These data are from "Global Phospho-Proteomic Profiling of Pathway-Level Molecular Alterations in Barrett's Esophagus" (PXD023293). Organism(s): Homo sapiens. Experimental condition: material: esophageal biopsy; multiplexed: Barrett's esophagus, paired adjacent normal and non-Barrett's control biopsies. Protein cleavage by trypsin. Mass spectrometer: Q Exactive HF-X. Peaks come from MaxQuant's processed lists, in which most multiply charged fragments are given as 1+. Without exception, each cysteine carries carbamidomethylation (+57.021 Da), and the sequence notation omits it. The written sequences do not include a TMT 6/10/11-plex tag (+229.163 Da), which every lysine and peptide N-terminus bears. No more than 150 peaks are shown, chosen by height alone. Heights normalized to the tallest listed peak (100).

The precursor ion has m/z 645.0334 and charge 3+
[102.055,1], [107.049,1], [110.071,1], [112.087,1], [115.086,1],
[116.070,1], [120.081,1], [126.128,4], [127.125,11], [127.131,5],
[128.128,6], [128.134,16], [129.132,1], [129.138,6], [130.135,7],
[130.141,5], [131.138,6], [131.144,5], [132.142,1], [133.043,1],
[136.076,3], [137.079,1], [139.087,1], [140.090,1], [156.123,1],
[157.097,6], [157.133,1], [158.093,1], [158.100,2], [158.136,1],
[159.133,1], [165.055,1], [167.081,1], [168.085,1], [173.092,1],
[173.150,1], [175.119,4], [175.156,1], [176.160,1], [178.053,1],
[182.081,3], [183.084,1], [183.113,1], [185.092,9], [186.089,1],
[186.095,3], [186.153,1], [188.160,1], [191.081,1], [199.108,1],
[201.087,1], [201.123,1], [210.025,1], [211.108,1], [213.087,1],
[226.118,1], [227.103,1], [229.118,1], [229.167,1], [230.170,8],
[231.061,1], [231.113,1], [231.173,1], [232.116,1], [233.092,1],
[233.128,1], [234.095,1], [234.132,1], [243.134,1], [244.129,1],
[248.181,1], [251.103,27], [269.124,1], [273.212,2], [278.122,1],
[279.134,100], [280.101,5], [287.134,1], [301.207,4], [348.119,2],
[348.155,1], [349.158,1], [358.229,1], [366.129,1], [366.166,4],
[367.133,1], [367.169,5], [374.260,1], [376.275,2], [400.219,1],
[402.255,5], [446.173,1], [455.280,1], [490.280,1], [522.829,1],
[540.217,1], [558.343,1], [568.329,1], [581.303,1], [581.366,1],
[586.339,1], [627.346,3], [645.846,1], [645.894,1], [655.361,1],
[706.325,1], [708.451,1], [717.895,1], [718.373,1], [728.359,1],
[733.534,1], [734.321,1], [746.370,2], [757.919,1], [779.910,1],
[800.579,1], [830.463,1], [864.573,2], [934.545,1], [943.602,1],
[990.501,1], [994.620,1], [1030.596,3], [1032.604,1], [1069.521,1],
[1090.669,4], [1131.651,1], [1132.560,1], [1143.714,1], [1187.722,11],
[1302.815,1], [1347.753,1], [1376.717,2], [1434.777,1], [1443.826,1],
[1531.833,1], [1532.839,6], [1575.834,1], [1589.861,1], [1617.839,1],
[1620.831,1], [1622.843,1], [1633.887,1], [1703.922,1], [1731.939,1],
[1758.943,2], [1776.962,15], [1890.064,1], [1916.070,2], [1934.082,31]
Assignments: 102.055 Imm-E; 126.128 reporter ion; 127.125 reporter ion; 127.131 reporter ion; 128.128 reporter ion; 128.134 reporter ion; 129.132 reporter ion; 129.138 reporter ion; 130.135 reporter ion; 130.141 reporter ion; 131.138 reporter ion; 131.144 reporter ion; 132.142 reporter ion isotope; 133.043 Imm-C(cam); 230.170 intact tag; 231.173 intact tag isotope; 273.212 a1; 301.207 b1; 374.260 a2; 376.275 y1; 402.255 b2; 558.343 a4; 568.329 b4-H2O; 586.339 b4; 717.895 y8++; 718.373 a5; 728.359 b5-H2O; 733.534 y2; 746.370 b5; 864.573 y3; 1069.521 b8; 1090.669 y5; 1187.722 y6; 1347.753 y7; 1434.777 y8; 1531.833 y9
Top hit: ATPSCPPEMKK [0.90]
Explained intensity: 30%; Cleavages seen: 9 of 10; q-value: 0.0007; Protein match: Transmembrane protein 214 (TMEM214, Q6NUQ4); Protein positions: 373-383; Residues the ladder does not order: P7-E8